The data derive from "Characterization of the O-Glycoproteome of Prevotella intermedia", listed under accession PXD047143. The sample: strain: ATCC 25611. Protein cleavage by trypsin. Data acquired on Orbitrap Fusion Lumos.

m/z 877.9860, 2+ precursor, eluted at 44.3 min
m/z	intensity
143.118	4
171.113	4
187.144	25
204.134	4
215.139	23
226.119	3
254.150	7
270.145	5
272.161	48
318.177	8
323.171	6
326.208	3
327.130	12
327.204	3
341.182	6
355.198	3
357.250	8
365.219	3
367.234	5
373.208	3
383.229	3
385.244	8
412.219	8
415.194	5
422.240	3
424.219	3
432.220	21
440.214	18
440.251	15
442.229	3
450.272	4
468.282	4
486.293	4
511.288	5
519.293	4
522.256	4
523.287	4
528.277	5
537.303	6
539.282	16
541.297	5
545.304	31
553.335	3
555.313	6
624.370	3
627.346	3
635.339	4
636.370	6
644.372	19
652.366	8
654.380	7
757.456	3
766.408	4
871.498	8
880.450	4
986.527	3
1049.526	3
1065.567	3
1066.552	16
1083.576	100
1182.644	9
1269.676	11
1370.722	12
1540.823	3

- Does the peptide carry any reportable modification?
  No, none to report.

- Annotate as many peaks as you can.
  * 204.13 = y2
* 318.18 = y3
* 432.22 = y4
* 545.30 = y5
* 644.37 = y6
* 757.46 = y7
* 871.50 = y8
* 986.53 = y9
* 1083.58 = y10
* 1182.64 = y11
* 1269.68 = y12
* 635.34 = y12++
* 1370.72 = y13
* 1540.82 = y15
* 215.14 = b2
* 272.16 = b3
* 385.24 = b4
* 486.29 = b5
* 415.19 = y4-NH3
* 528.28 = y5-NH3
* 627.35 = y6-NH3
* 1065.57 = y10-H2O
* 1066.55 = y10-NH3
* 254.15 = b3-H2O
* 367.23 = b4-H2O
* 468.28 = b5-H2O
* 555.31 = b6-H2O
* 654.38 = b7-H2O
* 187.14 = a2
* 357.25 = a4
* 143.12 = internal LG-CO
* 171.11 = internal LG
* 327.13 = internal PDN
* 327.20 = internal NIV
* 440.21 = internal PDNI
* 442.23 = internal DNIV
* 539.28 = internal PDNIV
* 652.37 = internal PDNIVL

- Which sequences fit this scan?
  TLGLTSVPDNIVLNNGK
Posterior probability: 99%
Runners-up: nothing close